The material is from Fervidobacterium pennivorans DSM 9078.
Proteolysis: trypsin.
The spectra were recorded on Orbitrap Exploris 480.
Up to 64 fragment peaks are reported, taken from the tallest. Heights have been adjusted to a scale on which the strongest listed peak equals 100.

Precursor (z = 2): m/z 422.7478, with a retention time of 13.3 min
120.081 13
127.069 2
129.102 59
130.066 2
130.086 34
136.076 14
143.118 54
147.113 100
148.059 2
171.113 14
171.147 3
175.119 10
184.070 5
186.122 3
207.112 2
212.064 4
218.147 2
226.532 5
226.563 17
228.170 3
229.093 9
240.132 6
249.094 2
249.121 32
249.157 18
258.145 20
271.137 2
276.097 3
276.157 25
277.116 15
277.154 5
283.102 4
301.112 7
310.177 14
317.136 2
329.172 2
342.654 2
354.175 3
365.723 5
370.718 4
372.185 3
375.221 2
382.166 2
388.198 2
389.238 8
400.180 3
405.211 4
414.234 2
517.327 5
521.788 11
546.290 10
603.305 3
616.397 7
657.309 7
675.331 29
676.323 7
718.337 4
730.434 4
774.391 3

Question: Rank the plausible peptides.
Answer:
1. NNVKLEK (0.99)

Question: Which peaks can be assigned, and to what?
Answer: [(147.11, "y1"), (276.16, "y2"), (389.24, "y3"), (517.33, "y4"), (616.40, "y5"), (730.43, "y6"), (365.72, "y6^2"), (229.09, "b2"), (129.10, "y1-H2O"), (130.09, "y1-NH3"), (258.15, "y2-H2O"), (212.06, "b2-NH3"), (414.23, "p-NH3^2")]

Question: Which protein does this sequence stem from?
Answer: Actin-like ATPase involved in cell division (Ferpe_0455, H9UAQ1), residues 66 to 72.

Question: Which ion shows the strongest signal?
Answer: m/z 147.113 is identified as y1, representing the last residue (K), charge 1+.